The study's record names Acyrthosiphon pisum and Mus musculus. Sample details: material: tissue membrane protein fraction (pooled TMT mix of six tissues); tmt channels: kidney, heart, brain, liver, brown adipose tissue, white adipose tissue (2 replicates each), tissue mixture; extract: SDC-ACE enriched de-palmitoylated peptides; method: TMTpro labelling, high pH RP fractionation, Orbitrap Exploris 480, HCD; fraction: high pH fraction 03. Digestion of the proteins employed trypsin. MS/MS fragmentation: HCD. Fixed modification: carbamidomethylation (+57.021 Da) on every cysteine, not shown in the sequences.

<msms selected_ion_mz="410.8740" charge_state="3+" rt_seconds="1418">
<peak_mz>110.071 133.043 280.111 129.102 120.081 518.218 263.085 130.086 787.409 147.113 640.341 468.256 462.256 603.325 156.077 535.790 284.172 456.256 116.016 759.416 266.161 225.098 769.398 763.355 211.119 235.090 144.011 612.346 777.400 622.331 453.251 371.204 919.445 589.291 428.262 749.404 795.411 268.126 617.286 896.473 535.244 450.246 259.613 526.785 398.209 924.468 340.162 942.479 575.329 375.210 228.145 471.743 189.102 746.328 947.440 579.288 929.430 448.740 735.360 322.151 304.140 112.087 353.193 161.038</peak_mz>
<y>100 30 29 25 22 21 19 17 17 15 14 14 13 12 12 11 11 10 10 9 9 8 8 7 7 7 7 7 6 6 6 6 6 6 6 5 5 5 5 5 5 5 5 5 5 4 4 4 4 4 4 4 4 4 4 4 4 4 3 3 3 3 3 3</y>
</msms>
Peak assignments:
110.071  H immonium
133.043  a1
280.111  a2
129.102  y1-H2O
120.081  F immonium
518.218  b4-NH3
130.086  y1-NH3
147.113  y1
468.256  y4
462.256  y8^2
535.790  y9^2
284.172  y2
456.256  ARVE internal
266.161  y2-H2O
225.098  SH internal
763.355  b6
453.251  y8-H2O^2
371.204  y3
919.445  a8
268.126  b4^2
617.286  b5-NH3
535.244  b4
450.246  y4-H2O
259.613  b4-NH3^2
526.785  y9-H2O^2
228.145  AR internal
746.328  b6-NH3
947.440  b8
579.288  y5-H2O
929.430  b8-H2O
735.360  a6
322.151  PSH internal
304.140  PSH-H2O internal
112.087  R-NH3 immonium
353.193  y3-H2O
Best candidate: CFARVEPSHK
Confidence in the match: 99%
Modifications: only the fixed ones
Molecular formula: C53H83N17O15S
Precursor mass error: +2.1 ppm
Explained intensity: 67%
Cleavages seen: 7 of 9
Stretches of unproven order: A3-R4, V5-E6